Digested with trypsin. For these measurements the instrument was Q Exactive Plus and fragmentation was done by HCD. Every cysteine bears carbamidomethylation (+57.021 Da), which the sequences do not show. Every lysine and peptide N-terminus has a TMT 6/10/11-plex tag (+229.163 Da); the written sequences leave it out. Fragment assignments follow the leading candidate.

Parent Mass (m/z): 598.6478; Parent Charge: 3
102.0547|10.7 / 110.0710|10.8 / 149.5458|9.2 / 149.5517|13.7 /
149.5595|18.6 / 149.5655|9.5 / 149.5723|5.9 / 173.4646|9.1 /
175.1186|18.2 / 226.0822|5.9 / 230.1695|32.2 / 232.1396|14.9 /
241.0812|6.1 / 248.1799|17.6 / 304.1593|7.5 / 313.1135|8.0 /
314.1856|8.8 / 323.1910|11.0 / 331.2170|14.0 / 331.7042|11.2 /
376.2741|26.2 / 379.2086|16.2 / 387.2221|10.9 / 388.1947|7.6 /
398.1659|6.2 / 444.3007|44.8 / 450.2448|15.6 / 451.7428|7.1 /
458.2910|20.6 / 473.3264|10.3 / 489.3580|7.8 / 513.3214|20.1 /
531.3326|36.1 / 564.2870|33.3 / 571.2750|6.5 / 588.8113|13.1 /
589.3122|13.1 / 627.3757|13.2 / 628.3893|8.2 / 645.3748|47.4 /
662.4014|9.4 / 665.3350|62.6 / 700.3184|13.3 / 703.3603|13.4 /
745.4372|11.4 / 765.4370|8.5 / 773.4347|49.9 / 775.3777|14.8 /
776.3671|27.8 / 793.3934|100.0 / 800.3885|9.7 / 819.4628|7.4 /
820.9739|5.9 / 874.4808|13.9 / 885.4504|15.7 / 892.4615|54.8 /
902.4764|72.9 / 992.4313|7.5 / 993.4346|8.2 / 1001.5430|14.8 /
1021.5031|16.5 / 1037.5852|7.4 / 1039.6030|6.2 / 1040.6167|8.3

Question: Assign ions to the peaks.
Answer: y7 793.39 | b6 902.48 | y6 665.34 | y8 892.46 | b5 773.43 | b4 645.37 | b2 444.30 | b3 531.33 | y5 564.29 | tag ion 230.17 | y7-NH3 776.37 | b3-H2O 513.32 | y1 175.12 | y9 1021.50 | y3 379.21 | b6-NH3 885.45 | y4 450.24 | y2 232.14 | b7 1001.54 | y7-H2O 775.38 | b1 331.22 | a6 874.48 | a5 745.44 | immonium E 102.05 | y7-H2O(2+) 388.19

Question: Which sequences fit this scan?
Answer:
  TLSNQEVQTNAFGR	almost certain